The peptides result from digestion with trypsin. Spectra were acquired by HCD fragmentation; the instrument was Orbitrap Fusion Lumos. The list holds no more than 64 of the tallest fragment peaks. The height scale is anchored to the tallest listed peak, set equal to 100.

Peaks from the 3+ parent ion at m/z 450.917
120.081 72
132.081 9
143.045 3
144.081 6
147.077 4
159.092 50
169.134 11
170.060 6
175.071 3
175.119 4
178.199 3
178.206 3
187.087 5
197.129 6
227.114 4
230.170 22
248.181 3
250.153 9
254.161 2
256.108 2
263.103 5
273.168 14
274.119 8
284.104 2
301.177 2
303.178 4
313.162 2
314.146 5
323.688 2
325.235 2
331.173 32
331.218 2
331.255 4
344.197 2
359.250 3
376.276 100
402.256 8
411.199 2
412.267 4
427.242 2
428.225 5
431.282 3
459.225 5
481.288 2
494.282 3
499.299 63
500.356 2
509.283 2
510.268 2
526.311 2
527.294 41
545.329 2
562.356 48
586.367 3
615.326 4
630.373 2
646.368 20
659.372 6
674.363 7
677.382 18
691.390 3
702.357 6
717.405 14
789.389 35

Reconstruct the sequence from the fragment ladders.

With m/z 450.917 and charge 3+, the precursor has a neutral mass of 1349.729 Da.

y series, read from the C-terminus, starting from water plus a proton (19.018):
y1 376.276: +357.258 = K(+229.16)
y2 562.356: +186.080 = W
y3 677.382: +115.026 = D
Delta mass, final y ion to intact peptide (MH+): 673.35 = unidentified residues

The b series is read from the N-terminus and starts from a proton (1.007):
b2 175.071: +174.064 = maybe S + S
b3 331.173: +156.102 = R
b4 428.225: +97.052 = P
b5 527.294: +99.069 = V
b6 674.363: +147.069 = F
b7 789.389: +115.026 = D
Mass difference, last b ion to MH+ minus H2O: 543.34 = perhaps K(+229.16) + W (order unknown)

So far the sequence reads <gap 174.064>RPVFDWK[TMT6plex], with masses in place of the unread parts.

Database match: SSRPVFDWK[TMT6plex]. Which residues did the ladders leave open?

- SS: calculated 174.064, observed 174.064
The whole peptide comes to 1349.729 Da, against 1349.729 measured.

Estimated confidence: firm, 99%
Fragment assignments: 376.276 y1 +K[TMT6plex] | 562.356 y2 +W | 677.382 y3 +D | 175.071 b2 +SS | 331.173 b3 +R | 428.225 b4 +P | 527.294 b5 +V | 674.363 b6 +F | 789.389 b7 +D | 359.250 y1-NH3 | 545.329 y2-NH3 | 273.168 y2-NH3²⁺ | 659.372 y3-H2O | 313.162 b3-H2O | 314.146 b3-NH3 | 411.199 b4-NH3 | 509.283 b5-H2O | 510.268 b5-NH3 | 147.077 a2 | 303.178 a3 | 499.299 a5 | 646.368 a6 | 169.134 int PV-CO | 197.129 int PV | 254.161 int RP | 263.103 int FD | 344.197 int PVF | 459.225 int PVFD | 120.081 imm. F | 159.092 imm. W | 230.170 whole tag